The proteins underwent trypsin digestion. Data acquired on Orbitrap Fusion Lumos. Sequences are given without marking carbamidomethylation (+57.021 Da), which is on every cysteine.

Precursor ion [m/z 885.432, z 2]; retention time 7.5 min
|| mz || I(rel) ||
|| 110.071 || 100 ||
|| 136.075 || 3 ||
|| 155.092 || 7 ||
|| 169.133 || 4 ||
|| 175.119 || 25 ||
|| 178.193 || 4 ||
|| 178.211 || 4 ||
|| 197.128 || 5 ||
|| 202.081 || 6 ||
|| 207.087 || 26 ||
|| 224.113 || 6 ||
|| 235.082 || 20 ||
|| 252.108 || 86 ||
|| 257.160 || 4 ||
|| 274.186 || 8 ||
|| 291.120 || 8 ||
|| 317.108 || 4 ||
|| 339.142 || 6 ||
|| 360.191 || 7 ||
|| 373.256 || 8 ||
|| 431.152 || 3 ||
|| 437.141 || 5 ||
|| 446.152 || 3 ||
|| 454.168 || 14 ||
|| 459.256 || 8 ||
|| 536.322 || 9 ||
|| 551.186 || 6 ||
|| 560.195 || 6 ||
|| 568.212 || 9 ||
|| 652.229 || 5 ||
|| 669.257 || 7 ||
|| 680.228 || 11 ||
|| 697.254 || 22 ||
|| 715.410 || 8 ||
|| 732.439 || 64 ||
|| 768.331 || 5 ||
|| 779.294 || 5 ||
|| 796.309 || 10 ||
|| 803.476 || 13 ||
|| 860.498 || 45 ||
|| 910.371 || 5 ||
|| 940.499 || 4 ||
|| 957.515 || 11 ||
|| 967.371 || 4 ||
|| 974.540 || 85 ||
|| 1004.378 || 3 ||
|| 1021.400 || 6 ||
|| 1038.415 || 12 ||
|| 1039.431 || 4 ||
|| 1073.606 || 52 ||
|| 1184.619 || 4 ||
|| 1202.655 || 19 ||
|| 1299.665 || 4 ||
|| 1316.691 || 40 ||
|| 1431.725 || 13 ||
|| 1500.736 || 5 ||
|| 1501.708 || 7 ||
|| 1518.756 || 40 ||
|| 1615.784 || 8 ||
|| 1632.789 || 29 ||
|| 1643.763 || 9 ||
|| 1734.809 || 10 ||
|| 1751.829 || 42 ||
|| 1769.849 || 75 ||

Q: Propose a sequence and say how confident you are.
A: HNSDNEVNGAPVYVVR
Match probability: 99%

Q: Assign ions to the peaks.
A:
immonium H	110.071
immonium Y	136.075
int PV-28	169.133
y1	175.119
int PV	197.128
int NS	202.081
a2	224.113
b2-17	235.082
b2	252.108
y2-17	257.160
y2	274.186
int NSD	317.108
b3	339.142
int PVY	360.191
y3	373.256
int NSDN	431.152
b4-17	437.141
int SDNE	446.152
b4	454.168
y4	536.322
b5-17	551.186
b5	568.212
a6	669.257
b6-17	680.228
b6	697.254
y6-17	715.410
y6	732.439
a7	768.331
b7-17	779.294
b7	796.309
y7	803.476
y8	860.498
b8	910.371
y9-17	957.515
b9	967.371
y9	974.540
b10-17	1021.400
b10	1038.415
y10	1073.606
y11	1202.655
y12-17	1299.665
y12	1316.691
y13	1431.725
y14-18	1500.736
y14-17	1501.708
y14	1518.756
y15-17	1615.784
y15	1632.789
parent	1769.849

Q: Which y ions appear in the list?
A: y1, y2, y3, y4, y6, y7, y8, y9, y10, y11, y12, y13, y14 and y15.

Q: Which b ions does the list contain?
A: b2, b3, b4, b5, b6, b7, b8, b9 and b10.

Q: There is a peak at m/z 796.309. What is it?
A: Peak at m/z 796.309, assigned b7: the first 7 residues (HNSDNEV), charge 1+.